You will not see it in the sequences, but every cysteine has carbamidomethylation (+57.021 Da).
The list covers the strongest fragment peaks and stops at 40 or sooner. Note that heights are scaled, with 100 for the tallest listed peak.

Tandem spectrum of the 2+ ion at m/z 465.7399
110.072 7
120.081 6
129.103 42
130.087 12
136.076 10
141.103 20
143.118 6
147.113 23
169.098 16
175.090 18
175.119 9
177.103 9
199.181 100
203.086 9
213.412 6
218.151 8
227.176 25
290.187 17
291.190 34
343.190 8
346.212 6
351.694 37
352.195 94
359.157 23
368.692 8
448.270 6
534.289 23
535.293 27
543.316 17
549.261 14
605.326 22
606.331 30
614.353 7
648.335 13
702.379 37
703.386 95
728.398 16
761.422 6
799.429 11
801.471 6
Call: MANAPAEVK (90%)
Modifications: none | Precursor mass error: +1.3 ppm | Matched intensity: 17% | Source protein: Translationally-controlled tumor protein homolog (tpt1, Q9DGK4) | Residues: 114-122 | Order taken from the database: P5-V8
Matched peaks: 147.113: y1, 543.316: y5, 614.353: y6, 728.398: y7, 799.429: y8, 203.086: b2, 129.103: y1-H2O, 130.087: y1-NH3, 175.090: a2

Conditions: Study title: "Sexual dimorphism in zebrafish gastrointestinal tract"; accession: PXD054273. The sample material stems from Danio rerio. Digestion enzyme: trypsin. The measurements used Q Exactive HF as the mass spectrometer and HCD for fragmentation.